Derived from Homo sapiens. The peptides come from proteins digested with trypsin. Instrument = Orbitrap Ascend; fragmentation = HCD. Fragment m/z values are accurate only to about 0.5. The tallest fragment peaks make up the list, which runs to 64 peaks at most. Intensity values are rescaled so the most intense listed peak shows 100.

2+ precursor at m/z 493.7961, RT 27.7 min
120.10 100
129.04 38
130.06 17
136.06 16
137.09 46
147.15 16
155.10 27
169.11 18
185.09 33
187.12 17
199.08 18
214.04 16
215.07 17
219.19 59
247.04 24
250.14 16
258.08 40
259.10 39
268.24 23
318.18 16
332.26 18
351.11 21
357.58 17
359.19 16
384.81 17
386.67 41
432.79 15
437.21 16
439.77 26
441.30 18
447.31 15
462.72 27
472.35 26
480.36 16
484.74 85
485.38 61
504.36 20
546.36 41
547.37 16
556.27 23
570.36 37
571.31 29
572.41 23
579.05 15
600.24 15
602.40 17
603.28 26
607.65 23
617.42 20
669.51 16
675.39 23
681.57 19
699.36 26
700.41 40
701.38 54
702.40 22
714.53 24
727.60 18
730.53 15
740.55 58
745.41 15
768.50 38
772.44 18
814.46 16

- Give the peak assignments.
  155.10 y1 +K[Label:13C(6)15N(2)]
268.24 y2 +L
504.36 y4 +HV
617.42 y5 +I
714.53 y6 +P
137.09 y1-H2O
250.14 y2-H2O
169.11 b2-NH3
602.40 b6-H2O
603.28 b6-NH3
701.38 b7-H2O
814.46 b8-H2O
484.74 precursor-H2O++

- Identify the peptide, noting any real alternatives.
  #1 QGSPIHVLK[Label:13C(6)15N(2)] (very likely, 85%)
#2 LTAVVQDLK (long shot, 5%)
The evidence is split between these peptides.

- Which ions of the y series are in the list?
  y1, y2, y4, y5 and y6.

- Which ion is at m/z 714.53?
  The peak at m/z 714.53 is the ion y6, which here means the last 6 residues (PIHVLK), charge 1+.

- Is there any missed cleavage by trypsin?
  The peptide contains none.

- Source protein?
  Angio-associated migratory cell protein (AAMP, Q13685), residues 246 to 254.